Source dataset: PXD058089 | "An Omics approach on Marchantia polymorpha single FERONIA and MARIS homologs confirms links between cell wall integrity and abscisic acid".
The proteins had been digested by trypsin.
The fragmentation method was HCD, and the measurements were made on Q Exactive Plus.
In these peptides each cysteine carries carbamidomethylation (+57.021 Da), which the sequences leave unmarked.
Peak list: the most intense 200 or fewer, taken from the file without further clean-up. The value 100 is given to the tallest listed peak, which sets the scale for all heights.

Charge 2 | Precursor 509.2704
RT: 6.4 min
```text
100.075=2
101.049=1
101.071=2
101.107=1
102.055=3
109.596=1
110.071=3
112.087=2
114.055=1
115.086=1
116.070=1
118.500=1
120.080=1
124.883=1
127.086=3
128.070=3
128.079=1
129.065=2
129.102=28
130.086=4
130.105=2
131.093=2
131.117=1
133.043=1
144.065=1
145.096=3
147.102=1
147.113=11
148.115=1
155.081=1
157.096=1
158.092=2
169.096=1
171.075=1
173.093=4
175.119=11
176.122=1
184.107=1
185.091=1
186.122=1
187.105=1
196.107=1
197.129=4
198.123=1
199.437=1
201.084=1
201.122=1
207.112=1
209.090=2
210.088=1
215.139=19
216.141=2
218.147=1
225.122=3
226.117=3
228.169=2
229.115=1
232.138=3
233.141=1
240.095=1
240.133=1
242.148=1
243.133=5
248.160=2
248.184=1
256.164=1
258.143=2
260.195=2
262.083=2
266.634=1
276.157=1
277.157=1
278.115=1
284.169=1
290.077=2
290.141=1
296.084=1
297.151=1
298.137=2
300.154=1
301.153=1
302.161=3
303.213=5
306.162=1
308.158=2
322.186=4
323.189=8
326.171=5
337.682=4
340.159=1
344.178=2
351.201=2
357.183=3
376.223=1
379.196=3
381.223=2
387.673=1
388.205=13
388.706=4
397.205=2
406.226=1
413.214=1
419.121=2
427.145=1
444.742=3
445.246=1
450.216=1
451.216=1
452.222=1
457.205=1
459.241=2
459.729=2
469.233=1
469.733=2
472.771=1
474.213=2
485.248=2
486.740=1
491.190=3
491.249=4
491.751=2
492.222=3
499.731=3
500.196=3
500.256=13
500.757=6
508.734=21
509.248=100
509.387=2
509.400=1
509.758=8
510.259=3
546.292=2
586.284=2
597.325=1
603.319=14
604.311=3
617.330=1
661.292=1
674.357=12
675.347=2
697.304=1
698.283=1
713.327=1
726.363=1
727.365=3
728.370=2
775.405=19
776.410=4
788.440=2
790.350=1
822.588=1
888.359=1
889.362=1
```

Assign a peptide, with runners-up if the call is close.
ELTAGNEKR (almost certain, 99%)

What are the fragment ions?
215.139 [a2+], 775.405 [y7+], 603.319 [y5+], 500.256 [precursor-H2O++], 388.205 [y7++], 674.357 [y6+], 175.119 [y1+], 500.757 [precursor-H2O++ isotope], 303.213 [y2+], 326.171 [b3-H2O+], 243.133 [b2+], 337.682 [y6++], 776.410 [y7+ isotope], 173.093 [internal TA], 388.706 [y7++ isotope], 225.122 [b2-H2O+], 302.161 [y5++], 379.196 [y7-H2O++], 444.742 [y8++], 102.055 [a1+], 145.096 [internal TA-CO], 546.292 [y4+], 586.284 [b6+], 397.205 [b4-H2O+], 112.087 [imm R-NH3], 258.143 [internal EK], 129.065 [internal AG], 344.178 [b3+], 101.071 [internal AG-CO], 158.092 [y1-NH3+], 216.141 [a2+ isotope], 155.081 [internal TA-H2O], 240.133 [internal EK-H2O], 445.246 [y8++ isotope], 697.304 [b7-H2O+], 101.107 [imm K], 413.214 [b8-H2O++], 176.122 [y1+ isotope]